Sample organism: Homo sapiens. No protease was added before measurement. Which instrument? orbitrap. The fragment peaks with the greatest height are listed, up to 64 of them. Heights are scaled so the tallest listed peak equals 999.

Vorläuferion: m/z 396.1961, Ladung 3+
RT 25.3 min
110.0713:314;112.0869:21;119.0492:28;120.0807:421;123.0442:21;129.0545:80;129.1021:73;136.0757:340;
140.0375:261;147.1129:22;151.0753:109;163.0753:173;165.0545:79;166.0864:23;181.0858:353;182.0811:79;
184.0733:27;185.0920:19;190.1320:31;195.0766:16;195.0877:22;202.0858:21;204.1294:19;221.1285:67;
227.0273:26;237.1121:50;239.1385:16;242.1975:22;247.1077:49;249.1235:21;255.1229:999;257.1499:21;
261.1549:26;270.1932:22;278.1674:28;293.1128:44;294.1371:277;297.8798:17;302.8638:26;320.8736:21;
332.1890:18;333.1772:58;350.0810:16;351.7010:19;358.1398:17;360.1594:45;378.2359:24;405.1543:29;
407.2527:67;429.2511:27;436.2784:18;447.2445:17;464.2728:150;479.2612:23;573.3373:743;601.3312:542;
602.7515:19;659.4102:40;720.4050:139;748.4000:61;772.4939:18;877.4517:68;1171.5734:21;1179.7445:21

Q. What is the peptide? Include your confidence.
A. RLHGHFEQY
Confidence: 0.99
Other candidates: none close

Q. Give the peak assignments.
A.
110.07 → imm. H
112.09 → imm. R-NH3
120.08 → imm. F
136.08 → imm. Y
182.08 → y1+
204.13 → b3++
242.20 → a2+
270.19 → b2+
293.11 → y2-NH3+
407.25 → b3+
436.28 → a4+
447.24 → b4-NH3+
464.27 → b4+
573.34 → a5+
601.33 → b5+
720.41 → a6+
748.40 → b6+

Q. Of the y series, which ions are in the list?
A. y1.

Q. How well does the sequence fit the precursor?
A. Theoretical m/z 396.1966; mass error -1.2 ppm.